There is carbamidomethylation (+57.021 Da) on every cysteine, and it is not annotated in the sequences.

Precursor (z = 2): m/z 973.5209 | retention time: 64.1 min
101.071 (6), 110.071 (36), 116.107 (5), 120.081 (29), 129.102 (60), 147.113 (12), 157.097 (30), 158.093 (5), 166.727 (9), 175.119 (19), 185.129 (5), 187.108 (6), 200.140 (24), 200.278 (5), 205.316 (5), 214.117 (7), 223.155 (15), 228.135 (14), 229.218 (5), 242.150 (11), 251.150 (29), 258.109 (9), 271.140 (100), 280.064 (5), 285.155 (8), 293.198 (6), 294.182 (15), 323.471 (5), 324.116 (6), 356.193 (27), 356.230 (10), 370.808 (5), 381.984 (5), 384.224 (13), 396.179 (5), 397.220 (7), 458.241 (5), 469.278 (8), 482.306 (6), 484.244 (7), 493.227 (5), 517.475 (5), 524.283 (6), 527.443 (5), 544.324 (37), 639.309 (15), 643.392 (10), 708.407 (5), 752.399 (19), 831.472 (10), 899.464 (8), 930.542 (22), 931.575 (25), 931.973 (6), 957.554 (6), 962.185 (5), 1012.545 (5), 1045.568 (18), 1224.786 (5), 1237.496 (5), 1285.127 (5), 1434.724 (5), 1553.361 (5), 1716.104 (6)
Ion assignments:
- 101.071: imm Q
- 110.071: imm H
- 120.081: imm F
- 129.102: a2
- 147.113: y1
- 157.097: b2
- 187.108: internal-SV
- 200.140: internal-NL-CO
- 214.117: internal-VN
- 223.155: internal-HL-CO
- 228.135: internal-NL
- 242.150: internal-LQ
- 251.150: internal-HL
- 258.109: internal-QE
- 271.140: b3
- 294.182: y2
- 356.193: internal-NLQ
- 356.230: a4
- 384.224: b4
- 544.324: y4
- 643.392: y5
- 831.472: y7
- 930.542: y8
- 1045.568: y9
Best match: GVNLQEFLN[Deamidated]VTSVHLFK (almost certain)
Share of listed intensity explained: 66%
Species: Homo sapiens
Precursor neutral mass: 1945.027 Da

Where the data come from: In terms of species, the sample is from Homo sapiens. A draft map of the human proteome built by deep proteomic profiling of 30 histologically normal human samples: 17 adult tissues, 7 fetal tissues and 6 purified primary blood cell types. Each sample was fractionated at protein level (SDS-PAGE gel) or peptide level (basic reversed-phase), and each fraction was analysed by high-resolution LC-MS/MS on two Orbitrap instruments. Experimental condition: clinical group: histologically normal; time: adult; material: platelets; extract: basic reversed-phase peptide fractionation; method: basic reversed-phase fractionation, LTQ Orbitrap Velos; fraction: 02. The proteins underwent trypsin digestion. Fragmentation type: HCD.